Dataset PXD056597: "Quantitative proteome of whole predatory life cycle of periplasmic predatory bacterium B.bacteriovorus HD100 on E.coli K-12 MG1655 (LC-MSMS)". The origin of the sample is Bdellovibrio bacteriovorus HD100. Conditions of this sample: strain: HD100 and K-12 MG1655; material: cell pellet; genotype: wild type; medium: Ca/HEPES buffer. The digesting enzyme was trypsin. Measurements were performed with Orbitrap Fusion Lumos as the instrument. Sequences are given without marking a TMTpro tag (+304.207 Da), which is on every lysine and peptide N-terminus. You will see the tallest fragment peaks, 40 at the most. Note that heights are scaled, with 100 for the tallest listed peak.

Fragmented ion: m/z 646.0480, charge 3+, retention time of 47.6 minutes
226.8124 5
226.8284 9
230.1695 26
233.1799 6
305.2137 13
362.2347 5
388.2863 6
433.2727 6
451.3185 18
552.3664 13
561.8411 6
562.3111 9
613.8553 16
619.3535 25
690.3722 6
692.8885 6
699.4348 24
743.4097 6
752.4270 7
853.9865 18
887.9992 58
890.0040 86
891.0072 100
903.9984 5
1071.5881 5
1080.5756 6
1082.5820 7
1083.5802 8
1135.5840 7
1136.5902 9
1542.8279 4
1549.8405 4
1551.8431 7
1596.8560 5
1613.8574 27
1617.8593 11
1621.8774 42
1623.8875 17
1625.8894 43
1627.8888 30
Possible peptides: {"GAEQKDFTK": "very high"}
Molecular formula: C68[13C]21H145N15[15N]6O25 | Calculated mass: 1935.1247 Da | Intensity explained: 19% | Species: Bdellovibrio bacteriovorus | Order not fixed by the main ion series: none
Fragment assignments:
- 451.32: y1
- 552.37: y2
- 699.43: y3
- 362.23: b1
- 433.27: b2
- 562.31: b3
- 690.37: b4
- 561.84: b5^2+
- 619.35: b6^2+
- 692.89: b7^2+
- 743.41: b8^2+
- 305.21: tag ion